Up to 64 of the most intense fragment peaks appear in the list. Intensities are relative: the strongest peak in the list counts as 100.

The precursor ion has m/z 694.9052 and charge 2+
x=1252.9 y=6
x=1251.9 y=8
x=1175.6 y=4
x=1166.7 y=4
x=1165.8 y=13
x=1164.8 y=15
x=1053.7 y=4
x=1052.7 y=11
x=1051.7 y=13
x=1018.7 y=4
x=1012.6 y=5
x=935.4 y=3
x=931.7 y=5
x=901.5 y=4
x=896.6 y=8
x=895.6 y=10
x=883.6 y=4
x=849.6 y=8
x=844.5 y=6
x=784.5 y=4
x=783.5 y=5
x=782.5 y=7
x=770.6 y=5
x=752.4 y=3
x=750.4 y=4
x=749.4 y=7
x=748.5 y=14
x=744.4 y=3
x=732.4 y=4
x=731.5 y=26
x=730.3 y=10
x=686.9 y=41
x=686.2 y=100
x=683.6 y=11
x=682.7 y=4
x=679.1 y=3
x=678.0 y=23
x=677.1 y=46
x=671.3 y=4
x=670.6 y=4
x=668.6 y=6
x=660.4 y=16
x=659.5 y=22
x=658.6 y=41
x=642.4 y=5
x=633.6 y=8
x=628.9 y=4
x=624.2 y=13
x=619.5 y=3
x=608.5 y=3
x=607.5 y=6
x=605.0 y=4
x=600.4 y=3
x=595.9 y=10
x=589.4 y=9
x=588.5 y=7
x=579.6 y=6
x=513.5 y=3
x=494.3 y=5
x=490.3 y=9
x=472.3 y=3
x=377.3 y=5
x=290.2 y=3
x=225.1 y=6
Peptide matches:
1) HSIGVLYFLLAR (confident)
Mass error: -1.3 ppm; Cleavages seen: 7 of 11; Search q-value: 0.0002; Species: Chlamydomonas reinhardtii; Observed mass: 1387.796 Da; Stretches of unproven order: G4-V5, L9-R12
Peaks accounted for:
ion	m/z
b2	225.1
b4-H2O	377.3
y4	472.3
b5	494.3
b6-H2O	589.4
b6	607.5
y5	619.5
precursor-H2O++	686.2
b7-H2O	752.4
b7	770.6
y6	782.5
y6 13C	783.5
y7	895.6
b9-H2O	1012.6
y9	1051.7
y9 13C	1052.7
y10	1164.8
y10 13C	1165.8
y11	1251.9
y11 13C	1252.9

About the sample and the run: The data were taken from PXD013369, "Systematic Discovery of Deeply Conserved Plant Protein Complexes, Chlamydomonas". The sample derives from Chlamydomonas reinhardtii. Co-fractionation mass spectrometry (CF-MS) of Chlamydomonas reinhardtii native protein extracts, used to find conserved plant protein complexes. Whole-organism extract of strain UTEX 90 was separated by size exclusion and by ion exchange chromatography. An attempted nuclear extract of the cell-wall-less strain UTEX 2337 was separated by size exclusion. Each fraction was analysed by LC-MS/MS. Native lysis (liquid N2 grinding, freeze-thaw, NP40 buffer, sonication) or CelLytic PN nuclear extraction; SEC (BioSep-SEC-s4000) or mixed-bed ion exchange (PolyWAX-PolyWAX-PolyCAT); trypsin digestion (SP3 or in solution); C18 desalting; 75 min topspeed CID LC-MS/MS on Orbitrap Fusion or Fusion Lumos. Experimental condition: run type: fraction series; strain: UTEX 2337 (cell wall-less); material: whole cells; extract: nuclear extract (CelLytic PN kit); method: size exclusion fractionation (BioSep-SEC-s4000), Orbitrap Fusion; fraction: 27. Peptides were produced with trypsin as the protease. Fragment tolerance: 0.5 m/z.